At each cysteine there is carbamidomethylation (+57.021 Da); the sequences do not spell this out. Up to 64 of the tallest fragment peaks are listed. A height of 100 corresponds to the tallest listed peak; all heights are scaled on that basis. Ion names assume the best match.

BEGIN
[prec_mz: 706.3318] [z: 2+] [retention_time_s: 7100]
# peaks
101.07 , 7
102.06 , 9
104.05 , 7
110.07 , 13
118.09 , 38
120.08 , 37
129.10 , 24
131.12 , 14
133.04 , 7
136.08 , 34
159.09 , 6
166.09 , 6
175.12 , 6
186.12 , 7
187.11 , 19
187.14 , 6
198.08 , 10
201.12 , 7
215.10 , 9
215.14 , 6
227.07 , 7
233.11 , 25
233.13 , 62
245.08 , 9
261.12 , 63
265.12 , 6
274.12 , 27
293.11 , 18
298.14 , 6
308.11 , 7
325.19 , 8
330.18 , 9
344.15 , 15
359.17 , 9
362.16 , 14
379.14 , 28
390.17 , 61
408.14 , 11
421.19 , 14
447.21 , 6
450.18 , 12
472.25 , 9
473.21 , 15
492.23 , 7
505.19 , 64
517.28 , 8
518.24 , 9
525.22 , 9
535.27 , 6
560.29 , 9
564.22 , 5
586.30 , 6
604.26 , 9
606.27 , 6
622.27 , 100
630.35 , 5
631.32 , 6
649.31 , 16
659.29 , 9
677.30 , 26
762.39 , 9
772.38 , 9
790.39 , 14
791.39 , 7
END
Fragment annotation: 102.06 (imm E), 118.09 (y1), 120.08 (imm F), 133.04 (imm C(cam)), 136.08 (imm Y), 215.10 (y2-H2O), 233.11 (y2), 274.12 (b2), 325.19 (internal-GGIP), 344.15 (y3-H2O), 362.16 (y3), 379.14 (internal-CFA), 390.17 (internal-PYE), 408.14 (internal-YED), 421.19 (b3), 450.18 (internal-CFAA), 492.23 (b4), 505.19 (internal-PYED), 525.22 (y4), 604.26 (y5-H2O), 622.27 (y5), 649.31 (a7), 659.29 (b7-H2O), 677.30 (b7), 762.39 (a8), 772.38 (b8-H2O), 790.39 (b8)
Best hit: LCFAAGGIPYEDV, 99%
Molecular formula: C64H94N14O20S; Theoretical neutral mass: 1410.6490 Da; Error: +0.1 ppm; Explained intensity: 59%; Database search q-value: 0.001; Source protein: glutathione transferase (NEMVEDRAFT_v1g236609, A7RT47); Residues: 20-32; Specificity: one end was not made by the enzyme; Order taken from the database: L1-C2, A5-G7

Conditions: The origin of the sample is Nematostella vectensis. Digestion protease: trypsin. Acquired on Q Exactive with HCD.